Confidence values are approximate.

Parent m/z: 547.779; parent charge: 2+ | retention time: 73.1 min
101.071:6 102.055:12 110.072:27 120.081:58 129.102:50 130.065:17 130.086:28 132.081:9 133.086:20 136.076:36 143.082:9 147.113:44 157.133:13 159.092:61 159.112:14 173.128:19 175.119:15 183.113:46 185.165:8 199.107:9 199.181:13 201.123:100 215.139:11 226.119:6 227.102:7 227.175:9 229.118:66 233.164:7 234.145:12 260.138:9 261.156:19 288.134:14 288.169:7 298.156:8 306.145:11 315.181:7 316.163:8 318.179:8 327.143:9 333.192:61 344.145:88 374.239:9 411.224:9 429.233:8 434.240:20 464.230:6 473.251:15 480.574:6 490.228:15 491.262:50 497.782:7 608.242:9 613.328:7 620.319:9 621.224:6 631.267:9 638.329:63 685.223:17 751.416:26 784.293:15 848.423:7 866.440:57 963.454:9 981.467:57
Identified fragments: y1 147.113, y2 333.192, y3 434.240, y4 491.262, y5 638.329, y6 751.416, y7 866.440, y8 981.467, b2 229.118, b3 344.145, y1-H2O 129.102, y1-NH3 130.086, y2-H2O 315.181, y2-NH3 316.163, y4-H2O 473.251, y5-H2O 620.319, y7-H2O 848.423, y8-H2O 963.454, a2 201.123, int. TW-CO 260.138, int. TW 288.134, int. FGT 306.145, int. LFG 318.179, imm(F) 120.081, imm(W) 159.092
Peptide call: LN(+0.98)DLFGTWK (prob. 99%)
Molecular formula: C52H75N11O15; Monoisotopic mass: 1093.5444 Da; Bond coverage: 8 of 8; Species: Drosophila melanogaster; Precursor neutral mass: 1093.543 Da; Stretches of unproven order: none

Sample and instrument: Organism: Drosophila melanogaster. Proteins were subjected to digestion with trypsin. The measurements used Q Exactive as the mass spectrometer and HCD for fragmentation.